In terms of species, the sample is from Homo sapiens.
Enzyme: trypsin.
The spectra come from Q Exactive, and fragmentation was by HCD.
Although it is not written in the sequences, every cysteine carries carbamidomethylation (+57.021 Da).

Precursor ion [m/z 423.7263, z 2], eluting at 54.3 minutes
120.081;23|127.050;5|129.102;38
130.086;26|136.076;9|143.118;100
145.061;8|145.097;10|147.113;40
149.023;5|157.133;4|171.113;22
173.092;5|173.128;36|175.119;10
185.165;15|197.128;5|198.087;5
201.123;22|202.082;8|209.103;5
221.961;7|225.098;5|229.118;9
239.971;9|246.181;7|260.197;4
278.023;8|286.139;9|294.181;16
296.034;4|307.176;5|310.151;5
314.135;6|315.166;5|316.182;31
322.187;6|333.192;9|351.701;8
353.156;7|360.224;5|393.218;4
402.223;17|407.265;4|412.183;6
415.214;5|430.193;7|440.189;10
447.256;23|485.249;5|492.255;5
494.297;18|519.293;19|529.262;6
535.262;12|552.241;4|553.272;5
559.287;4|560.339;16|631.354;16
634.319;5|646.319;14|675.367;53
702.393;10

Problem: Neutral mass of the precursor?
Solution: The m/z less the proton mass (1.00728), all multiplied by 2, is 845.438 Da.

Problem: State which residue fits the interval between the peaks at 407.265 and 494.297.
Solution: The peaks are 87.032 apart, matching serine (S) with residue mass 87.032.

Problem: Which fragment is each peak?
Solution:
  147.113 y1
  294.181 y2
  407.265 y3
  494.297 y4
  225.098 b2
  353.156 b3
  440.189 b4
  553.272 b5
  129.102 y1-H2O
  130.086 y1-NH3
  535.262 b5-H2O
  415.214 parent-NH3 2+
  120.081 immonium F

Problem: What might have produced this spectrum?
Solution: SHQSLFK (0.98)

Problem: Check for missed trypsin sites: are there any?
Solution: No site was missed.

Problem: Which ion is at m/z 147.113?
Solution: The ion at m/z 147.113 is y1, corresponding to the last residue (K), charge 1+.

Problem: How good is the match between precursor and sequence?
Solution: Calculated m/z 423.7271 implies an error of -1.8 ppm.

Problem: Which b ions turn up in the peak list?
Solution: b2, b3, b4 and b5.